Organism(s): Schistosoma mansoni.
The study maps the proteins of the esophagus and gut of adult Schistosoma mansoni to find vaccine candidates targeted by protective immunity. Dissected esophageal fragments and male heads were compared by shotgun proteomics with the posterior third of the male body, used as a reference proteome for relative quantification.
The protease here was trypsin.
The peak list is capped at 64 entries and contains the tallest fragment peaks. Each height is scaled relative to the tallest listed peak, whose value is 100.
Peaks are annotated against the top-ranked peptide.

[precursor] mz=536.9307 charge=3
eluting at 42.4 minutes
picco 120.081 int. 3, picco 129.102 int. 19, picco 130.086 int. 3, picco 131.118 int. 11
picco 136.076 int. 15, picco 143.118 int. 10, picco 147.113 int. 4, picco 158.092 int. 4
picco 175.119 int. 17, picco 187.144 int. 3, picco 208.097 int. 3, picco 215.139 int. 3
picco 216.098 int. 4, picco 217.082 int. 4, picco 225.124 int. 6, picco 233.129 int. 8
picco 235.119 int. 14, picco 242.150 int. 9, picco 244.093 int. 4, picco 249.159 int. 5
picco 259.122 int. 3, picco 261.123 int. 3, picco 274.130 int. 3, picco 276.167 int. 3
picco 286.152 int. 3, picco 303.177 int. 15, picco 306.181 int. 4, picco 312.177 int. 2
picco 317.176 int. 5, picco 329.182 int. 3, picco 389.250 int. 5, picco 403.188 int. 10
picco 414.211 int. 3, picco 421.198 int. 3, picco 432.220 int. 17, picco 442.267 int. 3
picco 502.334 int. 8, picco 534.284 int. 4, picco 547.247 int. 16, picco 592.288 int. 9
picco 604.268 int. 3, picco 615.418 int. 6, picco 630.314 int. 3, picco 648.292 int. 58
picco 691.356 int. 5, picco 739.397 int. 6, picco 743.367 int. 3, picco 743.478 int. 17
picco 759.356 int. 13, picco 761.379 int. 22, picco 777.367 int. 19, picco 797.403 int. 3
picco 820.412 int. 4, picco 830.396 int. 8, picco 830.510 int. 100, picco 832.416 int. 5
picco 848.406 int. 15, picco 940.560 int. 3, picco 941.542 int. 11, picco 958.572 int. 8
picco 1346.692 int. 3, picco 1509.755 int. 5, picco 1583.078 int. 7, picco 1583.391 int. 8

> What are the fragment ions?
175.119: y1 +R, 303.177: y2 +Q, 432.220: y3 +E, 547.247: y4 +D, 274.130: y4(2+), 648.292: y5 +T, 761.379: y6 +I, 832.416: y7 +A, 235.119: b2 +HP, 421.198: b3 +W, 534.284: b4 +L, 777.367: b6 +NE, 848.406: b7 +A, 158.092: y1-NH3, 286.152: y2-NH3, 414.211: y3-H2O, 743.367: y6-H2O, 403.188: b3-H2O, 630.314: b5-H2O, 759.356: b6-H2O, 830.396: b7-H2O, 820.412: a7, 187.144: IT-CO internal, 215.139: IT internal, 216.098: NE-CO internal, 217.082: TD internal, 244.093: NE internal

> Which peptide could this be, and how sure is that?
HPWLNEAITDEQR
Estimated confidence: firm, 99%
Further peaks fit a co-eluting peptide: IQSGALLITR (2+), giving 242.150: b2, 276.167: y2, 329.182: b3, 389.250: y3, 502.334: y4, 615.418: y5, 743.478: y7, 830.510: y8, 958.572: y9